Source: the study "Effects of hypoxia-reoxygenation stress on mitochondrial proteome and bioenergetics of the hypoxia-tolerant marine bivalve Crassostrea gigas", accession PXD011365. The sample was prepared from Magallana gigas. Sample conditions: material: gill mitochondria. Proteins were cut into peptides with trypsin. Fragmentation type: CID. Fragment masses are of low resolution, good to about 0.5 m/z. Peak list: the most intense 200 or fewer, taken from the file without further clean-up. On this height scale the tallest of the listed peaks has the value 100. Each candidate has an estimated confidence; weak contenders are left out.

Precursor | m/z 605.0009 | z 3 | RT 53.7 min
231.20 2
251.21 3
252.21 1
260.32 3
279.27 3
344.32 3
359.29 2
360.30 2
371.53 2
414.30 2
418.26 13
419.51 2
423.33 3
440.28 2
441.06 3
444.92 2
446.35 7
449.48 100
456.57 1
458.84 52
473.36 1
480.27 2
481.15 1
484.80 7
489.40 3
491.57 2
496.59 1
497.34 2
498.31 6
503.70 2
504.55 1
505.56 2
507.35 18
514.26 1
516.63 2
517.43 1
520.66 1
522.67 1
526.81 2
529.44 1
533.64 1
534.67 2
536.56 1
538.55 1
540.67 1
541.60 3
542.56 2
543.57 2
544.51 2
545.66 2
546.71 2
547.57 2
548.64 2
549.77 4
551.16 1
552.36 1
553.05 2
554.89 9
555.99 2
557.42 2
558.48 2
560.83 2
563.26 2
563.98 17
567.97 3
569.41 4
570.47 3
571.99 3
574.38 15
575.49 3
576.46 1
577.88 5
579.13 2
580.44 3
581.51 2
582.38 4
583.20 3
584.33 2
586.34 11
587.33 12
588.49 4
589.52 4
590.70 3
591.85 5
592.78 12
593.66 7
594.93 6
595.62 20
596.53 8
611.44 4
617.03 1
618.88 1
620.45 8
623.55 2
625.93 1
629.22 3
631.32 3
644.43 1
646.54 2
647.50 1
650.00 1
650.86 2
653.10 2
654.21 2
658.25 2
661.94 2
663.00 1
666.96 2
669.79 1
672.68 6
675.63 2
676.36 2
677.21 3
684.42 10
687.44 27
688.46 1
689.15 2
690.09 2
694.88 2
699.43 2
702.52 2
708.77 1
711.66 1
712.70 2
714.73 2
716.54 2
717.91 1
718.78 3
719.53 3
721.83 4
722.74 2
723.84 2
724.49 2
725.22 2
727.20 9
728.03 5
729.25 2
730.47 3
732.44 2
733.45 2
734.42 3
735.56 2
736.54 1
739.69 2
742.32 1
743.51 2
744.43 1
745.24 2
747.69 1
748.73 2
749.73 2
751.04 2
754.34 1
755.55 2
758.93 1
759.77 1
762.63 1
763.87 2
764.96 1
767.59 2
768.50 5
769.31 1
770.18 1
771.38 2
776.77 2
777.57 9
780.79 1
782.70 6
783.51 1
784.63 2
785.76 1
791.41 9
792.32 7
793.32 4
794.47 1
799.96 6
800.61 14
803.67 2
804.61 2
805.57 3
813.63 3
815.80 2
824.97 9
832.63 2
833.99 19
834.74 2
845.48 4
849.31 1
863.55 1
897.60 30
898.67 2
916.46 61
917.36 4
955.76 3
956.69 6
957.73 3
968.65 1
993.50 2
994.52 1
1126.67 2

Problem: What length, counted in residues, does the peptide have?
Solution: It contains 16 residues.

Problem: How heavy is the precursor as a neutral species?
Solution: It is 1811.981 Da, since (m/z − 1.00728) × 3 gives that value.

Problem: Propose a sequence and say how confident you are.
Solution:
1. TLRPM[Oxidation]DDAPIIQSVIK	0.99

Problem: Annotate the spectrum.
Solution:
| m/z | ion |
|---|---|
| 260.32 | y2 |
| 446.35 | y4 |
| 574.38 | y5 |
| 687.44 | y6 |
| 800.61 | y7 |
| 897.60 | y8 |
| 449.48 | y8++ |
| 484.80 | y9++ |
| 799.96 | y14++ |
| 730.47 | b6 |
| 845.48 | b7 |
| 916.46 | b8 |
| 458.84 | b8++ |
| 507.35 | b9++ |
| 1126.67 | b10 |
| 563.98 | b10++ |
| 620.45 | b11++ |
| 684.42 | b12++ |
| 777.57 | b14++ |
| 833.99 | b15++ |
| 554.89 | b10-H2O++ |
| 824.97 | b15-H2O++ |
| 587.33 | a5 |
| 791.41 | y14-NH3++ or y14-H2O++ |
| 575.49 | y5 iso1 |
| 688.46 | y6 iso1 |
| 898.67 | y8 iso1 |
| 917.36 | b8 iso1 |

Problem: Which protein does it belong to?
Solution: Pyruvate dehydrogenase E1 component subunit beta (A0A8W8LUK7), residues 277 to 292; number of other genes with the same peptide: 3.

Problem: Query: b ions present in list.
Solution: b6, b7, b8, b9, b10, b11, b12, b14 and b15.

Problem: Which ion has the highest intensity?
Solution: Peak m/z 449.48 -> y8++: the last 8 residues (PIIQSVIK), charge 2+.

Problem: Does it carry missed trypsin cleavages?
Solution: Count: 0.